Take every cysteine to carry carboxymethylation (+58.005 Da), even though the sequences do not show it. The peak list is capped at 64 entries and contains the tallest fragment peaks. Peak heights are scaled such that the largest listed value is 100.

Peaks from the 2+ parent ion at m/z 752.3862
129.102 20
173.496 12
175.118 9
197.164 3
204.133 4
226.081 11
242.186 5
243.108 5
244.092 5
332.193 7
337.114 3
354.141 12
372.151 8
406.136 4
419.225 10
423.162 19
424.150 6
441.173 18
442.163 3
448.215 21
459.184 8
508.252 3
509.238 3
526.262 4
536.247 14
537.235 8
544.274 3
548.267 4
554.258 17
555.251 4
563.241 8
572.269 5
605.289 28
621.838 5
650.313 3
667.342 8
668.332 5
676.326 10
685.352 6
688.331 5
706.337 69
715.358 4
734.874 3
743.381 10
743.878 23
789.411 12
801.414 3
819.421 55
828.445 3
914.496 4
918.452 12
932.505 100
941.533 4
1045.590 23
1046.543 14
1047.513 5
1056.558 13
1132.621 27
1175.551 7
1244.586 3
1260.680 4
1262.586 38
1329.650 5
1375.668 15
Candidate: KLSEQELLDASDR
How sure: 99%
Modified residues: none
Calculated mass: 1502.7577 Da
Bonds covered: 9 of 12
Measured neutral mass: 1502.758 Da
Stretches of unproven order: E4-Q5, A10-D12
Labelled peaks:
175.12  y(1)
242.19  b(2)
448.22  y(4)
563.24  y(5)
676.33  y(6)
715.36  b(6)
743.38  p-H2O²⁺
743.88  p-NH3²⁺
789.41  y(7)
828.45  b(7)
918.45  y(8)
941.53  b(8)
1056.56  b(9)
1175.55  y(10)
1262.59  y(11)
1329.65  b(12)
1375.67  y(12)

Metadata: The sample under study is from Sus scrofa. Conditions of this sample: material: vocal fold; treatment: native (not decellularized). Cleaved with trypsin. The data come from Orbitrap Fusion.